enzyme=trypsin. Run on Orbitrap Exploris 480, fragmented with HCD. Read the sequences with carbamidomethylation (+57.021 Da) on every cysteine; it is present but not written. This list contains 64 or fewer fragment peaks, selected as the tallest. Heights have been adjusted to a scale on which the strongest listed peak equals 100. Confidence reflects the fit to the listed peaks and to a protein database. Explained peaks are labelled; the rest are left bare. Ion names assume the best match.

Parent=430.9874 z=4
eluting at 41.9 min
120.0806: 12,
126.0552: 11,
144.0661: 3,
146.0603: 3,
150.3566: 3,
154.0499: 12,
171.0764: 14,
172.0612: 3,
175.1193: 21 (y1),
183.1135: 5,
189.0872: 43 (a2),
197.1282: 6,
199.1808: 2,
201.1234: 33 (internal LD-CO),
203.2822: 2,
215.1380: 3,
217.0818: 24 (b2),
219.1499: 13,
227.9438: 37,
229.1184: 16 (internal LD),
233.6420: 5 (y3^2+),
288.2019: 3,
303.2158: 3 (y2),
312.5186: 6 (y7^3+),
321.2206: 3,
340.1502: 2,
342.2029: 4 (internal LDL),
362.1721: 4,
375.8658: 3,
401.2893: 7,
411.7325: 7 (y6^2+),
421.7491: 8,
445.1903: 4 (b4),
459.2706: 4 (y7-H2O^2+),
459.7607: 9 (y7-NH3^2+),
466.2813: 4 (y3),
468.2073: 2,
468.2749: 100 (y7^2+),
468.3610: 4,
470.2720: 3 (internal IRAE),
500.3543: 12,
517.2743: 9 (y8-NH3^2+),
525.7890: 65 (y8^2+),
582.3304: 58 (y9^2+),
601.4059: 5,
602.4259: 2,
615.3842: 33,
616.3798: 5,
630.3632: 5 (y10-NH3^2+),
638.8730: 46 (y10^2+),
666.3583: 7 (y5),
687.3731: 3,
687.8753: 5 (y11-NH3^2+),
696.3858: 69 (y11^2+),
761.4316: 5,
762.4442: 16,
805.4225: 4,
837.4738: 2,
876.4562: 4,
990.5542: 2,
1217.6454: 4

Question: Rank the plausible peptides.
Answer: SELDLLDIRAEYKR
Confidence in the match: 0.99
Alternative assignments: n/a
Another precursor seems to contribute: VFDVIIR, 2+, precursor 431.26. Ions: y2 288.2019, b3 362.1721, y3 401.2893, y4 500.3543, y5 615.3842